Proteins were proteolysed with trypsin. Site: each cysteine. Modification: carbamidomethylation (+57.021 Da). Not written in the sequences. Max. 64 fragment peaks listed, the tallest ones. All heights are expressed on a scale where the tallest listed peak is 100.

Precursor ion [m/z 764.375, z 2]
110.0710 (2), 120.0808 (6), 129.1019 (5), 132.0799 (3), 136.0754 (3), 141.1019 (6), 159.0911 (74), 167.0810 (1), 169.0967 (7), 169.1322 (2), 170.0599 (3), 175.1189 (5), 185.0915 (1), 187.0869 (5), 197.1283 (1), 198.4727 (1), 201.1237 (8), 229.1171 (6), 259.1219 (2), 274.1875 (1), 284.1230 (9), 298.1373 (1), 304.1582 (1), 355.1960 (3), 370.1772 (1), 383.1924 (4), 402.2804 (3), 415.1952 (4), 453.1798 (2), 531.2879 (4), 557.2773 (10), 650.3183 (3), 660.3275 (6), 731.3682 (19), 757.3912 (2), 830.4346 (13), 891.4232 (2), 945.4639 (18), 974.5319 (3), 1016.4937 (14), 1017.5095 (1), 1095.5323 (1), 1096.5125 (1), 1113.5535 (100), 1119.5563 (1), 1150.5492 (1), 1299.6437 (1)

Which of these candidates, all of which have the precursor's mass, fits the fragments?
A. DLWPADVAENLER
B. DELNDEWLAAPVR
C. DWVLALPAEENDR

Answer: A
The counts of b and y ions that match are 14 for A, 2 for B and 1 for C.

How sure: 0.99
Fragment matches:
141.1019	int. PA-CO
159.0911	Imm-W
169.0967	int. PA
175.1189	y1
201.1237	a2
229.1171	b2
284.1230	int. PAD
304.1582	y2
383.1924	int. PADV
415.1952	b3
531.2879	y4
557.2773	y10(2+)
650.3183	y11(2+)
660.3275	y5
731.3682	y6
830.4346	y7
945.4639	y8
1016.4937	y9
1095.5323	y10-H2O
1096.5125	y10-NH3
1113.5535	y10
1299.6437	y11